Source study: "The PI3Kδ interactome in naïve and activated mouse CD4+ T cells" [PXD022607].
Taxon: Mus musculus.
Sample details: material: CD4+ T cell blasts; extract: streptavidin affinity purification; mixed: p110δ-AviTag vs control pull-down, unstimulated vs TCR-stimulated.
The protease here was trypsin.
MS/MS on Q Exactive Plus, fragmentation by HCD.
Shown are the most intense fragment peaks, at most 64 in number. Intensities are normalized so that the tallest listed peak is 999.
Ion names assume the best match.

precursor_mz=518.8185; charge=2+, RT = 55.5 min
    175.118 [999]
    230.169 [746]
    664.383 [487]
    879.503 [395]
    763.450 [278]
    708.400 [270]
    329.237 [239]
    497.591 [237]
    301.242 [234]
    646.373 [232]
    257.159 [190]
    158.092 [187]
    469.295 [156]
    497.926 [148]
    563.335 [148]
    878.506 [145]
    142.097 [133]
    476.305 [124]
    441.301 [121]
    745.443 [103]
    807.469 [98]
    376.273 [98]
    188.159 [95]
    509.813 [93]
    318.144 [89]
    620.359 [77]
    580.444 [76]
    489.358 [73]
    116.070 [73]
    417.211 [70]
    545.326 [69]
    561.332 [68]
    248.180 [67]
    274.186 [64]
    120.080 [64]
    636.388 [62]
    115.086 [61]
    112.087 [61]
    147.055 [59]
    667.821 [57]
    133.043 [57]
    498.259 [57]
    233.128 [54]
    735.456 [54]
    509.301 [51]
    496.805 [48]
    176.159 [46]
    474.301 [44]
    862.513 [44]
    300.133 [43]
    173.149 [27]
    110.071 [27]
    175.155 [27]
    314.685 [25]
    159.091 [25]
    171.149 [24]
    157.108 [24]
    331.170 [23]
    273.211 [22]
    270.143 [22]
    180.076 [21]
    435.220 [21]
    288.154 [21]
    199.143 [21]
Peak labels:
175.118  y1
274.186  y2
474.301  y4
561.332  y5
708.400  y6
329.237  b1
476.305  b2
563.335  b3
664.383  b4
763.450  b5
862.513  b6
157.108  y1-H2O
158.092  y1-NH3
257.159  y2-NH3
545.326  b3-H2O
646.373  b4-H2O
745.443  b5-H2O
301.242  a1
636.388  a4
735.456  a5
509.813  precursor-H2O++
171.149  int(VV-CO)
199.143  int(VV)
270.143  int(STV-H2O)
288.154  int(STV)
435.220  int(FSTV)
112.087  immonium R-NH3
120.080  immonium F
230.169  tag ion
Top hit: [+229.1629]-VFSTVVR
Confidence: 0.99
Mods: a TMT 6/10/11-plex tag on the N-terminus; Calculated mass: 1035.6280 Da; Precursor error: -5.3 ppm; Backbone bonds with an ion: 6 of 6; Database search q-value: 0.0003; Protein match: Serine/threonine-protein kinase SMG1 (Smg1, Q8BKX6); Protein positions: 402-408; Organism: Mus musculus; Stretches of unproven order: none